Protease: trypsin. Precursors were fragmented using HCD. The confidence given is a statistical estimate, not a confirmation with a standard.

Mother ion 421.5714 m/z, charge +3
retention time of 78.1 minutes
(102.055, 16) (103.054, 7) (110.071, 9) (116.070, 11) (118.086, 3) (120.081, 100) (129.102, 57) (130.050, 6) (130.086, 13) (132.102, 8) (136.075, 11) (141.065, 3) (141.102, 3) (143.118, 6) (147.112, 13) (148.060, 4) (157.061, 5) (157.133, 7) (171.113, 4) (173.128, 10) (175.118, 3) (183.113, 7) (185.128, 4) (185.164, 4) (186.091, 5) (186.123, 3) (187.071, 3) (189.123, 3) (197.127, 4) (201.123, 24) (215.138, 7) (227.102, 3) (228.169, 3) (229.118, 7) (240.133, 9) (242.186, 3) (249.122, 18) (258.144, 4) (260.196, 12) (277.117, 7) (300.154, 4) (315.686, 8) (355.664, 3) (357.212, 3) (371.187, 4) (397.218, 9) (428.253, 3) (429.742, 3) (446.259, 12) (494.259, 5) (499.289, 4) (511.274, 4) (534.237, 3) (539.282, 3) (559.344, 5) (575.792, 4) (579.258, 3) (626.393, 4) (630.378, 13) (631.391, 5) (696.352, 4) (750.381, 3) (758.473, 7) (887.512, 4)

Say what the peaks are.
[(102.06, "imm. E"), (120.08, "imm. F"), (129.10, "y1-H2O"), (130.09, "y1-NH3"), (147.11, "y1"), (242.19, "y2-H2O"), (249.12, "a2"), (260.20, "y2"), (277.12, "b2"), (300.15, "IGE internal"), (357.21, "VEK internal"), (428.25, "y4-H2O"), (446.26, "y4"), (559.34, "y5"), (630.38, "y6"), (758.47, "y7"), (887.51, "y8")]

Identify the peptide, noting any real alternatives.
FEVEKAIGEIK [0.99]